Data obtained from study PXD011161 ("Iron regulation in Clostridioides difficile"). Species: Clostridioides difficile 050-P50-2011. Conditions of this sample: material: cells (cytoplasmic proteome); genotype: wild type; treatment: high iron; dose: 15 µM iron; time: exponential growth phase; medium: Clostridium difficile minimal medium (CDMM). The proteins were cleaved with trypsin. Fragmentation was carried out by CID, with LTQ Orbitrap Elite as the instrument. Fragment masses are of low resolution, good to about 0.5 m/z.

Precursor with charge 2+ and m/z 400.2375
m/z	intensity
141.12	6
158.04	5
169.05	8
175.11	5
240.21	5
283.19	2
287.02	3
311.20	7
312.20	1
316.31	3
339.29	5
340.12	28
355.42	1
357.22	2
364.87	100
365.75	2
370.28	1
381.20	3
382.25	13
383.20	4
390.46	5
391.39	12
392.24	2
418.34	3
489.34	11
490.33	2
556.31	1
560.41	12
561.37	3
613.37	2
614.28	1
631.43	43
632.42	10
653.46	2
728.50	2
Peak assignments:
418.34 → y4+
489.34 → y5+ +A
560.41 → y6+ +A
631.43 → y7+ +A
316.31 → y7++
728.50 → y8+ +P
364.87 → y8++
169.05 → b2+ +AP
240.21 → b3+ +A
311.20 → b4+ +A
382.25 → b5+ +A
653.46 → b8+ +TGI
141.12 → a2+
391.39 → parent-H2O++
383.20 → b5+ M+1
490.33 → y5+ M+1
561.37 → y6+ M+1
632.42 → y7+ M+1
Potential peptides:
* APAAATGIK 99%
Mods: none | Chemical formula: C35H62N10O11 | Calculated mass: 798.4600 Da | Mass error: +0.6 ppm | Share of listed intensity explained: 78% | From protein: 2-oxoglutarate oxidoreductase (porB_2, A0A031WCZ3) | Protein's organism: Clostridioides difficile | Measured neutral mass: 798.460 Da | Residues the ladder does not order: T6-I8